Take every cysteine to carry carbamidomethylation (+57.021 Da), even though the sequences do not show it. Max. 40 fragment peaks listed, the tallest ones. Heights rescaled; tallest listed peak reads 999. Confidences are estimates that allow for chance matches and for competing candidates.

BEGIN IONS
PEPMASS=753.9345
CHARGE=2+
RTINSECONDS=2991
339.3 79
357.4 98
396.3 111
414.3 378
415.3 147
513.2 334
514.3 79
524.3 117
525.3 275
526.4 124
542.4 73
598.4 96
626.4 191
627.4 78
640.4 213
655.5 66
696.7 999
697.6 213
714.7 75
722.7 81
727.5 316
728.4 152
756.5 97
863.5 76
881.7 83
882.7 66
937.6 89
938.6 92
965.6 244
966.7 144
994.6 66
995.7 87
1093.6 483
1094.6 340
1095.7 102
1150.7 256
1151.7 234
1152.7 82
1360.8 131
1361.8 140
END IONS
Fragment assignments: [(414.3, "y4"), (542.4, "y5"), (655.5, "y6"), (881.7, "y8"), (994.6, "y9"), (1150.7, "y10"), (696.7, "y12 2+"), (513.2, "b4"), (626.4, "b5"), (965.6, "b8"), (1093.6, "b9"), (1360.8, "b12"), (396.3, "y4-H2O"), (524.3, "y5-H2O"), (525.3, "y5-NH3"), (863.5, "y8-H2O"), (598.4, "a5"), (937.6, "a8"), (357.4, "y3 or b3"), (415.3, "y4 isotope"), (514.3, "b4 isotope"), (526.4, "y5-NH3 isotope"), (627.4, "b5 isotope"), (966.7, "b8 isotope"), (1094.6, "b9 isotope"), (1151.7, "y10 isotope"), (1361.8, "b12 isotope")]
Assignment: DIQRLEPLQGPLK
Probability correct: 0.98
Modifications: none
Monoisotopic mass: 1505.8566 Da
Mass error: -1.4 ppm
Bonds covered: 8 of 12
Precursor neutral mass: 1505.854 Da
Stretches of unproven order: I2-Q3, E6-P7, G10-L12

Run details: The sample was taken from Sus scrofa domesticus. Sample details: strain: Pietrain; material: ejaculated spermatozoa; health: mature fertile; fraction: gel band 3; extract: SDS extraction, SDS-PAGE in-gel tryptic digest. Enzyme used for proteolysis: trypsin. Fragmentation by CID; spectra measured on LTQ Orbitrap Velos. Fragment m/z values are accurate only to about 0.5.